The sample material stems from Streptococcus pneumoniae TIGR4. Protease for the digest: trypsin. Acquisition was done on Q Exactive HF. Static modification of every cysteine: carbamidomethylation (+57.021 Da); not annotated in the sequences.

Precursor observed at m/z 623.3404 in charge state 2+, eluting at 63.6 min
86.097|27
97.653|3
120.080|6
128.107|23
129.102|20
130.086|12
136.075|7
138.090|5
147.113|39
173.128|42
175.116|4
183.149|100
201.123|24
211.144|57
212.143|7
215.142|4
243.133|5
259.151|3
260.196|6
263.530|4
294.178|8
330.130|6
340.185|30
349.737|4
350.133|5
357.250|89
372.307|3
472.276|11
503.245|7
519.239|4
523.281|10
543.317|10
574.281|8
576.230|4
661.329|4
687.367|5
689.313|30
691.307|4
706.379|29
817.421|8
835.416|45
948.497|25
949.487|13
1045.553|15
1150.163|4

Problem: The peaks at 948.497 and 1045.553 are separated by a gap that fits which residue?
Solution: With a residue mass of 97.053, proline (P) matches the gap of 97.056.

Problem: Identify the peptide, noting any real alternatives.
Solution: VTPLEYADPIK, near certain

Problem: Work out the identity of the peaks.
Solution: PL-CO internal 183.149 | y3+ 357.250 | PL internal 211.144 | y7+ 835.416 | a2+ 173.128 | y1+ 147.113 | PLE internal 340.185 | PLEYAD internal 689.313 | y6+ 706.379 | Imm-L/I 86.097 | y8+ 948.497 | b2+ 201.123 | y1-H2O+ 129.102 | y9+ 1045.553 | y1-NH3+ 130.086 | y4+ 472.276 | y9++ 523.281 | y5+ 543.317 | y7-H2O+ 817.421 | Imm-Y 136.075 | y2+ 260.196 | LE internal 243.133 | YAD internal 350.133

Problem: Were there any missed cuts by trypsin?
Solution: Count: 0.

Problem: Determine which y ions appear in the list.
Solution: y1, y2, y3, y4, y5, y6, y7, y8 and y9.

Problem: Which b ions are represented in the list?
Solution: b2.